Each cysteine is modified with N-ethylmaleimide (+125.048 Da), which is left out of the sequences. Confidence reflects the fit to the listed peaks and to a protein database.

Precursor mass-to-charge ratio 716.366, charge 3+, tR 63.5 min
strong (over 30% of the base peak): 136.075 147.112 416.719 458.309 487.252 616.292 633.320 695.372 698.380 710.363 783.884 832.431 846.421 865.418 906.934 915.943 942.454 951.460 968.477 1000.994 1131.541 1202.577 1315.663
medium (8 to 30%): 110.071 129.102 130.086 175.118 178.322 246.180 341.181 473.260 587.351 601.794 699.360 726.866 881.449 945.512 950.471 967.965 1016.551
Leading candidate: [-17.0265]-QSGIGRELGSYALHNYTAVK
Confidence: very strong
Calculated mass: 2146.0807 Da
Bond coverage: 11 of 19
Neutral mass: 2146.076 Da
Residues whose order the peaks leave open: Q1-G9
Peak assignments: 951.460 -> b18^2+, 1000.994 -> b19^2+, 1315.663 -> b13, 1202.577 -> b12, 832.431 -> y7, 942.454 -> b18-H2O^2+, 416.719 -> y7^2+, 710.363 -> precursor-H2O^3+, 695.372 -> y6, 147.112 -> y1, 915.943 -> b17^2+, 906.934 -> b17-H2O^2+, 783.884 -> b15^2+, 968.477 -> b10, 865.418 -> b16^2+, 136.075 -> imm Y, 1131.541 -> b11, 129.102 -> y1-H2O, 726.866 -> b14^2+, 110.071 -> imm H, 945.512 -> y8, 881.449 -> b9, 473.260 -> y8^2+, 1016.551 -> y9, 130.086 -> y1-NH3, 950.471 -> b10-H2O, 246.180 -> y2, 601.794 -> b12^2+

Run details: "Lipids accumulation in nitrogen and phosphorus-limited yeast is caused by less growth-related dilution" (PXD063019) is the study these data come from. The study covers Yarrowia lipolytica and Rhodotorula toruloides. Conditions of this sample: strain: IFO0880; material: cells; method: label-free data-dependent acquisition, Orbitrap Fusion Lumos. Protease for the digest: trypsin. Fragmentation used: HCD.